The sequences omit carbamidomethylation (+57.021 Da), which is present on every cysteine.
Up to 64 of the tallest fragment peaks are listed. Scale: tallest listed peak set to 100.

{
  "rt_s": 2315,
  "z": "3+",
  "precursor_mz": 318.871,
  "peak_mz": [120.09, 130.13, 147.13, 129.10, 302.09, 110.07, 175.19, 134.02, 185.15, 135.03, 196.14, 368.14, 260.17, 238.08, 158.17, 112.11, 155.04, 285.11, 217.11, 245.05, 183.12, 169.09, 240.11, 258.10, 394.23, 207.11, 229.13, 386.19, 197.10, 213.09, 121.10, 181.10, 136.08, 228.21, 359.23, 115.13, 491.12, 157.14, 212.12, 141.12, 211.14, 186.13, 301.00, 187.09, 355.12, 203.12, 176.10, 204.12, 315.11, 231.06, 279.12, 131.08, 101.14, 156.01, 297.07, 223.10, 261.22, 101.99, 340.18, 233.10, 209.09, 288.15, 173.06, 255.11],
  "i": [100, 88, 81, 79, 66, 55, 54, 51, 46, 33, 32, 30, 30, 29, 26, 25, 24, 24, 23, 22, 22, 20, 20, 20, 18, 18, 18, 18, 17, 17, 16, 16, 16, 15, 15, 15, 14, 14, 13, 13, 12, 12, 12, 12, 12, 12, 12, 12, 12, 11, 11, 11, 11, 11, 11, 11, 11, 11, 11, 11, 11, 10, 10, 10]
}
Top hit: EKGAPIVIK
Posterior probability: 99%
Modifications: none; Chemical formula: C44H79N11O12; Calculated mass: 953.5910 Da; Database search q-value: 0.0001; Residues the ladder does not order: E1-K2, P5-I6
Ion assignments: y1-H2O (129.10), y1 (147.13), b2 (258.10), y2 (260.17), b3 (315.11), y3 (359.23), b4 (386.19)

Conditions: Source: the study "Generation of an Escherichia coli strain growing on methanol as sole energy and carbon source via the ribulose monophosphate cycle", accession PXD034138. The sample was taken from Escherichia coli. Conditions of this sample: material: cells. The peptides result from digestion with trypsin. The peptides were measured on Orbitrap Fusion Lumos. Fragments were measured at unit resolution, so match them within 0.5 m/z.